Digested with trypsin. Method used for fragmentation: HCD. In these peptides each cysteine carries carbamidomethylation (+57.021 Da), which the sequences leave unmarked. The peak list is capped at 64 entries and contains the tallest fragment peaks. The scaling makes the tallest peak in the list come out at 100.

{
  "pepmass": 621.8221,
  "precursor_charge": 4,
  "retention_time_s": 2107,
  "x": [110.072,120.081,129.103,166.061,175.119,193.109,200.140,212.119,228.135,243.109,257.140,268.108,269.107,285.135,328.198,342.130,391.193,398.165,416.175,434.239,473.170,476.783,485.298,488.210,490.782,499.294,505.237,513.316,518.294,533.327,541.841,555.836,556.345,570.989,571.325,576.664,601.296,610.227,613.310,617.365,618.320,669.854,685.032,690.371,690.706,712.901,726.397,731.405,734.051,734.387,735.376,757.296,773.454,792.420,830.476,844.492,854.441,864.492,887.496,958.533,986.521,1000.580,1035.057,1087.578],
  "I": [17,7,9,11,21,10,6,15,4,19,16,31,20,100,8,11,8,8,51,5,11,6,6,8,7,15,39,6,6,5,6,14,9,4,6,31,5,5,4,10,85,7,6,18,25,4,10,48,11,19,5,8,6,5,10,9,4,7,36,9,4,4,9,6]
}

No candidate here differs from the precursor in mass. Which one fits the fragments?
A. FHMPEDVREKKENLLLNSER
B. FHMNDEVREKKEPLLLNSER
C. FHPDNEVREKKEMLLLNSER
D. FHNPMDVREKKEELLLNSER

A. Series b and y, matched ions: 17 for A, 12 for B, 8 for C and 8 for D.

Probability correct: 0.99
Assignments: imm. H at 110.072 | imm. F at 120.081 | y1 at 175.119 | internal NL-CO at 200.140 | internal NL at 228.135 | a2 at 257.140 | internal HM at 269.107 | b2 at 285.135 | internal PED at 342.130 | y3 at 391.193 | b3-H2O at 398.165 | b3 at 416.175 | internal MPED at 473.170 | y4-NH3 at 488.210 | y4 at 505.237 | internal VREK at 513.316 | y14^3 at 576.664 | y5-NH3 at 601.296 | y5 at 618.320 | y17^3 at 690.371 | y17^3 isotope at 690.706 | y6 at 731.405 | y18^3 at 734.051 | y18^3 isotope at 734.387 | b6 at 757.296 | y7 at 844.492 | y14^2 at 864.492 | y8 at 958.533 | y16^2 at 986.521 | y17^2 at 1035.057 | y9 at 1087.578